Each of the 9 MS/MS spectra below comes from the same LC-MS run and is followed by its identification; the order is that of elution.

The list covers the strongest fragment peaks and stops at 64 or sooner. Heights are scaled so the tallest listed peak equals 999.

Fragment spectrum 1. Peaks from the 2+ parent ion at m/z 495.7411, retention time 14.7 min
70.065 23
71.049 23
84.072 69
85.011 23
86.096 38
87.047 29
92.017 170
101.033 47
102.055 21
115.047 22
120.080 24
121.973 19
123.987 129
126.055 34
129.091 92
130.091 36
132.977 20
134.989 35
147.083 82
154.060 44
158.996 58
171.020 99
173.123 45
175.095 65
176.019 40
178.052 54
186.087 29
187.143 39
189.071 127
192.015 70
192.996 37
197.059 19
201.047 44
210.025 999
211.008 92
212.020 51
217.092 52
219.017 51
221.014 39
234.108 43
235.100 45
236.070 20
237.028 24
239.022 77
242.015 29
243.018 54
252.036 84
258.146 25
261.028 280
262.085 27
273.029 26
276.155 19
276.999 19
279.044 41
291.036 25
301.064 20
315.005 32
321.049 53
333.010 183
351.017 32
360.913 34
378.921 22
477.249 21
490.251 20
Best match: SEGQVDVEK (strong, 90%)
Peak annotations: 258.146 (y2-18), 102.055 (imm. E), 490.251 (y4), 276.155 (y2)

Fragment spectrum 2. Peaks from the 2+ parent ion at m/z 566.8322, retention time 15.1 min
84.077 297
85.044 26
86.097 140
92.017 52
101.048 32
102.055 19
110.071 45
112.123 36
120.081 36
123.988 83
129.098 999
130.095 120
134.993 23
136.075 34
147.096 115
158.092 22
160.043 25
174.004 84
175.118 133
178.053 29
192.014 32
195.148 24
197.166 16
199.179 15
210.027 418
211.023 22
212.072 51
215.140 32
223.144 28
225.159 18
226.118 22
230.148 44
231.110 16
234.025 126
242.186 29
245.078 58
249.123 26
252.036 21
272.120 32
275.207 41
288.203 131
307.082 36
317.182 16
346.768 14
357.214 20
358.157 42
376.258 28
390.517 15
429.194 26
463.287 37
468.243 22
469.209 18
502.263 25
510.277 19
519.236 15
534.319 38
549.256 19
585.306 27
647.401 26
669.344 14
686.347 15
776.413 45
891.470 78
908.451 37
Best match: LKDELASTKK (strong, 90%)
Peak annotations: 86.097 (imm. L/I), 891.470 (y8), 275.207 (y2), 534.319 (y5), 463.287 (y4), 242.186 (b2), 376.258 (y3), 647.401 (y6), 468.243 (b4-18), 357.214 (b3), 102.055 (imm. E), 225.159 (b2-17)

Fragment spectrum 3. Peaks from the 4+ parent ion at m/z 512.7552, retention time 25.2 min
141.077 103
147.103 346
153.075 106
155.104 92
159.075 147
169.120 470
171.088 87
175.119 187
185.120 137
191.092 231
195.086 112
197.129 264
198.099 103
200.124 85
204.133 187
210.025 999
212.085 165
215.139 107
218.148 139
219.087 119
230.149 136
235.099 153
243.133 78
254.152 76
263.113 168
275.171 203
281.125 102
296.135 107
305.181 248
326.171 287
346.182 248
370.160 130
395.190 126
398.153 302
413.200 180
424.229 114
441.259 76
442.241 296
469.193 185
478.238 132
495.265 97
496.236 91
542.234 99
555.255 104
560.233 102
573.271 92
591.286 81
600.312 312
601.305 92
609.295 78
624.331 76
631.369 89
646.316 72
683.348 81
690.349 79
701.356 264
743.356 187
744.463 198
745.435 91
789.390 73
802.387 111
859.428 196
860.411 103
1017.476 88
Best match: TKPVESM[Oxidation]LEGTGTTSAHGTK (strong, 90%)
Peak annotations: 600.312 (y6), 442.241 (y4), 701.356 (y7), 305.181 (y3), 859.428 (y9), 230.149 (b2), 395.190 (b7^2), 424.229 (y4-18), 495.265 (y5-18), 683.348 (y7-18), 624.331 (b6-18), 789.390 (b7)

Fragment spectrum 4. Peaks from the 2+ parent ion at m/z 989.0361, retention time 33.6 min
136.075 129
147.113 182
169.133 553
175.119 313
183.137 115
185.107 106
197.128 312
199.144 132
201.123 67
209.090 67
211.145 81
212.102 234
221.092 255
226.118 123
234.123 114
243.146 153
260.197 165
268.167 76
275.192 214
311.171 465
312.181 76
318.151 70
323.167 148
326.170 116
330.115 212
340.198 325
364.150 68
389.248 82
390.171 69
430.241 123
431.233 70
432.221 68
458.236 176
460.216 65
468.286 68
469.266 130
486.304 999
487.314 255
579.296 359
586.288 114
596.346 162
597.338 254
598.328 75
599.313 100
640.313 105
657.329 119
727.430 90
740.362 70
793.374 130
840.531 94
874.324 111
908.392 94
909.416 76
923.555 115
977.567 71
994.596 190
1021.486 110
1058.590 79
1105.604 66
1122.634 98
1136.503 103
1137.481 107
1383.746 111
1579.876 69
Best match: YGLPVNFQAM[Oxidation]LLQPNKK (strong, 90%)
Peak annotations: 486.304 (y4), 311.171 (internal PVN), 340.198 (internal PNK), 221.092 (b2), 597.338 (y5-17), 994.596 (y9-64), 147.113 (y1), 458.236 (internal PVNF), 136.075 (imm. Y), 840.531 (y7), 389.248 (y3), 1058.590 (y9), 268.167 (internal GLP), 431.233 (b4)

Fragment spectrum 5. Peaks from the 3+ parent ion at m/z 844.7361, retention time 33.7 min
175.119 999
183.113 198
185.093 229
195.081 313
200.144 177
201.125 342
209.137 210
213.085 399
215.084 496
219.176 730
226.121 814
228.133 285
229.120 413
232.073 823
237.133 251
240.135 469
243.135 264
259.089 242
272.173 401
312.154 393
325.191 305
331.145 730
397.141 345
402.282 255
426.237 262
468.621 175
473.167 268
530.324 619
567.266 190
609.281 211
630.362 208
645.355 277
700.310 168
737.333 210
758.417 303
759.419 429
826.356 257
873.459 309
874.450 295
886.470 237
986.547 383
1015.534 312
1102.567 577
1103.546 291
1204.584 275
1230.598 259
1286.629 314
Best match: AC[Carbamidomethyl]VVHGSDLKDM[Oxidation]TSEQLDEILR (strong, 90%)
Peak annotations: 175.119 (y1), 232.073 (b2), 331.145 (b3), 530.324 (y4), 1102.567 (y9), 397.141 (internal HGSD), 1015.534 (y8), 645.355 (y5), 826.356 (b8), 567.266 (b5)

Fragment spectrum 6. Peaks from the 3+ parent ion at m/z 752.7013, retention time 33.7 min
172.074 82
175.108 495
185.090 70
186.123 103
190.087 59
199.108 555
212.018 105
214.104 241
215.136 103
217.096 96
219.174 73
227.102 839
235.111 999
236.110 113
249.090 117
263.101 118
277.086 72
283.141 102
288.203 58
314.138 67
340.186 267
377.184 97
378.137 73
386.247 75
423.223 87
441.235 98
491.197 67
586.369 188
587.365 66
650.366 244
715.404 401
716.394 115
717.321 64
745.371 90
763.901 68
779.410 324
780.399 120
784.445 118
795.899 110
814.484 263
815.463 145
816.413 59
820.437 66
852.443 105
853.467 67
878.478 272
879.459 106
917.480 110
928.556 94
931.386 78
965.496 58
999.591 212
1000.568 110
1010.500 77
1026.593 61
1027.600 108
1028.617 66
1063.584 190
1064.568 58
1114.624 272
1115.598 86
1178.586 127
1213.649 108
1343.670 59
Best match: DFPELTM[Oxidation]EVDGKVESIM[Oxidation]KR (strong, 90%)
Peak annotations: 235.111 (a2), 779.410 (y6), 878.478 (y7), 1114.624 (y10-64), 340.186 (internal PEL), 814.484 (y7-64), 650.366 (y5), 999.591 (y9-64), 586.369 (y5-64), 263.101 (b2), 441.235 (internal PELT)

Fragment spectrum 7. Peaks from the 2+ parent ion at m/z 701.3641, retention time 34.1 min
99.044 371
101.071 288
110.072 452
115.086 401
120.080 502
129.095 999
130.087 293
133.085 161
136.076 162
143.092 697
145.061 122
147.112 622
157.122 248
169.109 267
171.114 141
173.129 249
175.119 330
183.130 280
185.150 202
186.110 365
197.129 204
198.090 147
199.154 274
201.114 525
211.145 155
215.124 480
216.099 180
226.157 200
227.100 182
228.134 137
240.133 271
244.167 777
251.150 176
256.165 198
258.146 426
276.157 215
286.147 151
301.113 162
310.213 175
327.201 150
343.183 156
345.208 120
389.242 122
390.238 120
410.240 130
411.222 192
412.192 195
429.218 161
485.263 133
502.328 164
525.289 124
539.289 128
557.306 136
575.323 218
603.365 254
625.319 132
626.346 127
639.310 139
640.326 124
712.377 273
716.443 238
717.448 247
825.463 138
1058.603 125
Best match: GAVDGILHM[Oxidation]FTPK (very strong, 98%)
Peak annotations: 244.167 (y2), 147.112 (y1), 120.080 (imm. F), 110.072 (imm. H), 130.087 (y1-17), 101.071 (a2), 712.377 (y6-64), 327.201 (y3-18), 639.310 (y5), 228.134 (b3), 626.346 (b7), 345.208 (y3)

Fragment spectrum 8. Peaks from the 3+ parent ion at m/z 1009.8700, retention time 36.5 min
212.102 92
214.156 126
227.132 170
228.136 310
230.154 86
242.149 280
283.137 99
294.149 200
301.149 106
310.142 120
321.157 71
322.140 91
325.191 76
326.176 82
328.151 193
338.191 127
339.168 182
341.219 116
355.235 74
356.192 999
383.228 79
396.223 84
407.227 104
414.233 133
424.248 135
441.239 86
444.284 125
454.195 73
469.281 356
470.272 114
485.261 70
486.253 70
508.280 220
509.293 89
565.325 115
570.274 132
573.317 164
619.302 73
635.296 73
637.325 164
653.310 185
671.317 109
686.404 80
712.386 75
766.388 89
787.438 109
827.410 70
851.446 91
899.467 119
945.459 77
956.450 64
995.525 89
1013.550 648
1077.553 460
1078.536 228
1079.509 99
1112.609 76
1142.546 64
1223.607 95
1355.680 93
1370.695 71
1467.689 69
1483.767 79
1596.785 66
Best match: NLQLLGATAIEDKLQDQVPETIETLM[Oxidation]K (strong, 90%)
Peak annotations: 356.192 (b3), 1013.550 (y9-64), 1077.553 (y9), 469.281 (b4), 228.136 (b2), 242.149 (internal LGA), 508.280 (y4), 294.149 (y2), 328.151 (internal PET), 339.168 (b3-17), 637.325 (y5), 570.274 (internal PETIE), 444.284 (y4-64), 310.142 (internal PET-18), 565.325 (b5-17), 301.149 (internal GATA), 407.227 (y3), 1223.607 (y22^2), 851.446 (y7), 686.404 (y6-64), 1483.767 (y13-64), 355.235 (internal LQL), 619.302 (y5-18), 486.253 (internal IEDK)

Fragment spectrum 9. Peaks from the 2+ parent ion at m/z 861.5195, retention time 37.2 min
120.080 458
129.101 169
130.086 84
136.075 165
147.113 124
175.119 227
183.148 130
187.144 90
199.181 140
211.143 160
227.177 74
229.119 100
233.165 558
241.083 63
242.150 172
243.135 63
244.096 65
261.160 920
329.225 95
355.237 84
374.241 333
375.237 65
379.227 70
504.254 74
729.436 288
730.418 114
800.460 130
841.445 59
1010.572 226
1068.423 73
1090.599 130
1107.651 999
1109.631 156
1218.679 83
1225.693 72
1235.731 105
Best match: LFLLQPPLAPSGLSLR (very strong, 99%)
Peak annotations: 1107.651 (y11), 261.160 (b2), 233.165 (a2), 120.080 (imm. F), 374.241 (b3), 729.436 (y7), 175.119 (y1), 242.150 (internal LQ), 211.143 (internal PL), 199.181 (internal LL-28), 183.148 (internal PL-28), 800.460 (y8), 1235.731 (y12), 355.237 (internal LLQ), 1218.679 (y12-17), 227.177 (internal LL), 375.237 (y3)

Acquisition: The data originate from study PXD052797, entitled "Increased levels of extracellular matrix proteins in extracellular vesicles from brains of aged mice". The analysed material came from Mus musculus. The study asks how aging changes the amount and protein cargo of extracellular vesicles in the mouse brain. EV fractions were isolated from hemibrains of 4-, 12- and 22-month-old mice (6 per age, both sexes) and profiled by label-free proteomics. Hemibrains collagenase-digested, differential centrifugation, sucrose gradient ultracentrifugation (EV fraction 2); 5 µg protein SDS-PAGE, three gel fractions per lane, trypsin digestion; LC-MS/MS on Q Exactive HF-X; spectral counting. Conditions of this sample: strain: C57BL/6J; material: brain extracellular vesicles. Proteins were cut into peptides with trypsin.